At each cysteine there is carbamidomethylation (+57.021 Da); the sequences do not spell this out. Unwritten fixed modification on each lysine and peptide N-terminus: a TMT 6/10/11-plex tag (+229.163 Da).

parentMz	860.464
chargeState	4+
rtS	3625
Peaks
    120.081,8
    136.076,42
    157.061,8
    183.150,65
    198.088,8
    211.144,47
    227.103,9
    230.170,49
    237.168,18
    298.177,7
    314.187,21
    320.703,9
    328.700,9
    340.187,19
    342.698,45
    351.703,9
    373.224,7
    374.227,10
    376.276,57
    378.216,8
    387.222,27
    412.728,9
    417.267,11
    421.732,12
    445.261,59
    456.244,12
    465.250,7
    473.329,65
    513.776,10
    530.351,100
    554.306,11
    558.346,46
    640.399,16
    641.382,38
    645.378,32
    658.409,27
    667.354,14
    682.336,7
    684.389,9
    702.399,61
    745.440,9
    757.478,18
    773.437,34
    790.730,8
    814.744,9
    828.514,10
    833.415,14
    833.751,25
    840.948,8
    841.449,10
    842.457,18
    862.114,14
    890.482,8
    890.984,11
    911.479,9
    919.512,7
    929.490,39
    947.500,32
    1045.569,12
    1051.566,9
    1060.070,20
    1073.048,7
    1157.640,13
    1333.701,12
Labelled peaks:
376.276,y1 +K
473.329,y2 +P
237.168,y2++
530.351,y3 +G
658.409,y4 +Q
757.478,y5 +V
828.514,y6 +A
1333.701,y11
667.354,y11++
840.948,y14++ +SFL
890.482,y15++ +V
1060.070,y18++ +PLE
374.227,b2 +GS
445.261,b3 +A
558.346,b4 +L
645.378,b5 +S
702.399,b6 +G
773.437,b7 +A
947.500,b9 +SS
1157.640,b11 +PL
640.399,y4-H2O
641.382,y4-NH3
1051.566,y18-NH3++
684.389,b6-H2O
842.457,b8-H2O
929.490,b9-H2O
417.267,a3
745.440,a7
919.512,a9
183.150,internal-PL-CO
211.144,internal-PL
298.177,internal-SPL
340.187,internal-PLE
120.081,F immonium
136.076,Y immonium
230.170,tag ion
841.449,y14++ 13C
890.984,y15++ 13C
Proposed peptide: GSALSGASSPLYPLEVSFLPEAGLAVQGPK + a calcium ion in place of two protons (+37.947 Da) (site open)
Estimated confidence: 0.90
Other contenders: none in contention
Species: Mus musculus

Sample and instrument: Sample source (organism): Mus musculus. Sample conditions: strain: C57BL/6 background; material: tibialis anterior muscle; health: mixed: healthy and Duchenne muscular dystrophy models; time: 80 weeks of age; multiplexed genotypes: wild type, mdx, mdx52 (3 mice each); fraction: IEF fraction 54. The enzyme used for digestion was trypsin. Instrument used: Q Exactive. Fragmentation used: HCD.